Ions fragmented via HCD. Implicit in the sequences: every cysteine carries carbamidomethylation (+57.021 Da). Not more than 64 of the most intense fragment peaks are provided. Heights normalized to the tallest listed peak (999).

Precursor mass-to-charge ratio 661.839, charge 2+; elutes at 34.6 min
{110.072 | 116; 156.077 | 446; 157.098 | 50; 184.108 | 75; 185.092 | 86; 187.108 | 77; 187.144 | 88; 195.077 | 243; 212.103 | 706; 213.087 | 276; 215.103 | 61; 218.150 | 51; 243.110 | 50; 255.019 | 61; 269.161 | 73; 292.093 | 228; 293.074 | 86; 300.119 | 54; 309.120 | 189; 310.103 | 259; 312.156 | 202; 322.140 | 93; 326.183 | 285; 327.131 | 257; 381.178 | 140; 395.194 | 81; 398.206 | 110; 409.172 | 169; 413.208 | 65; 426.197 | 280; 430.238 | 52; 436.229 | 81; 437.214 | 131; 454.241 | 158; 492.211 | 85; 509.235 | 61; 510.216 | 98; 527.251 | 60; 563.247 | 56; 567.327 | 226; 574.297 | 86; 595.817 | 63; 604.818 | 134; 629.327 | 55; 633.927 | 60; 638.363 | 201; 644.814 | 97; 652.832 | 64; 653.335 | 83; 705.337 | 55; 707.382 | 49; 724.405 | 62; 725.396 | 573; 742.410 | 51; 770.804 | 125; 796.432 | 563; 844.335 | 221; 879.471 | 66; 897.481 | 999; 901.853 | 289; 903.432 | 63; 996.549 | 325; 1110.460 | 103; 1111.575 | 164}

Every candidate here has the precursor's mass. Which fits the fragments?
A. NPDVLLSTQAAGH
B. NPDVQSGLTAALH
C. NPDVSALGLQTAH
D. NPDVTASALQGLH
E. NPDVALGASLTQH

NPDVTASALQGLH, listed as D.

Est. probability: 99%
Assignments: 897.481 (y9), 212.103 (b2), 725.396 (y7), 796.432 (y8), 156.077 (y1), 996.549 (y10), 326.183 (y3), 426.197 (b4), 213.087 (internal-PD), 310.103 (b3-NH3), 327.131 (b3), 195.077 (b2-NH3), 567.327 (y5), 312.156 (internal-PDV), 638.363 (y6), 309.120 (b3-H2O), 409.172 (b4-NH3), 1111.575 (y11), 454.241 (y4), 604.818 (y12(2+)), 437.214 (y4-NH3), 110.072 (imm. H), 398.206 (a4), 510.216 (b5-NH3), 185.092 (internal-PD-CO), 653.335 (precursor-H2O(2+) iso1), 436.229 (y4-H2O), 187.108 (internal-DV-CO), 184.108 (a2), 269.161 (y2), 879.471 (y9-H2O), 652.832 (precursor-H2O(2+)), 595.817 (y12-H2O(2+)), 215.103 (internal-DV), 509.235 (b5-H2O), 527.251 (b5), 707.382 (y7-H2O)